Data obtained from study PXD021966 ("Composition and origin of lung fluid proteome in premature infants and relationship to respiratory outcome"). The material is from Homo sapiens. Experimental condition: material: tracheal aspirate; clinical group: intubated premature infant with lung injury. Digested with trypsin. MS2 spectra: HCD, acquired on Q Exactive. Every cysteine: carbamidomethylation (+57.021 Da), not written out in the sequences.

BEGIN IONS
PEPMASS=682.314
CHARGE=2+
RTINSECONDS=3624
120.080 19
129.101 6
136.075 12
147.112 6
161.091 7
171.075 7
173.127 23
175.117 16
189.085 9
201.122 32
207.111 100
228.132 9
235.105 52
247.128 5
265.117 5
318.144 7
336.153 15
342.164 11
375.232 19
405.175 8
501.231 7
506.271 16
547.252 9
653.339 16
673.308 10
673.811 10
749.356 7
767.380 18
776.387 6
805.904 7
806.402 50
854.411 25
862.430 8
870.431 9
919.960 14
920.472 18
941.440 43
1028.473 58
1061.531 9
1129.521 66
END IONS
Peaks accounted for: y1 (175.117), y3 (375.232), y4 (506.271), y5 (653.339), y6 (767.380), y7 (854.411), y8 (941.440), y9 (1028.473), y10 (1129.521), b2 (235.105), b3 (336.153), b3-H2O (318.144), b4-H2O (405.175), a2 (207.111), parent-H2O++ (673.308), int TS-CO (161.091), int TS-H2O (171.075), int SI-CO (173.127), int TS (189.085), int SI (201.122), imm. F (120.080), parent-H2O++ 13C (673.811)
Proposed peptide: SFTSSSNFMSIR
Confidence: secure, 99%
Lower-ranked matches: -
Formula: C58H90N16O20S
Calculated mass: 1362.6238 Da
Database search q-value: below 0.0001